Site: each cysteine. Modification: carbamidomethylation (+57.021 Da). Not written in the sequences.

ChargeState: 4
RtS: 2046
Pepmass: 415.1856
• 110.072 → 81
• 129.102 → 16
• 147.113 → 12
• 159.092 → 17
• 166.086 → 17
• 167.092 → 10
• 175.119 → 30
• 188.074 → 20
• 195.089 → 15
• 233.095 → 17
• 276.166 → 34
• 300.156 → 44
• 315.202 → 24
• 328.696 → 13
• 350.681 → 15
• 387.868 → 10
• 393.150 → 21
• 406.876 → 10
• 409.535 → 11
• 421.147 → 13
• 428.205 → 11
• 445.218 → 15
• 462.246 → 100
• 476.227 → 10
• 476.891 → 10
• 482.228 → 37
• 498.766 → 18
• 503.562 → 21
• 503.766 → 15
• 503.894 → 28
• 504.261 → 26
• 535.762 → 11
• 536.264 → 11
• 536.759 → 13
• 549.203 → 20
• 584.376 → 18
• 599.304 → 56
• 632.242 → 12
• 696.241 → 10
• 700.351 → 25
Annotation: 175.119 is y1; 276.166 is y2; 462.246 is y3; 599.304 is y4; 300.156 is y4++; 700.351 is y5; 350.681 is y5++; 445.218 is y3-NH3; 696.241 is b6-H2O; 167.092 is internal GH-CO; 195.089 is internal GH; 110.072 is imm. H; 159.092 is imm. W
Best candidate: M[Oxidation]EDGHQMLTHWTR [60%]; else MEDGHQM[Oxidation]LTHWTR [30%]
Protein: Transformation/transcription domain-associated protein (TRRAP, Q9Y4A5); Protein positions: 1935-1947

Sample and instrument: The origin of the sample is Homo sapiens. Proteolytic enzyme: trypsin. The experiment used HCD for fragmentation.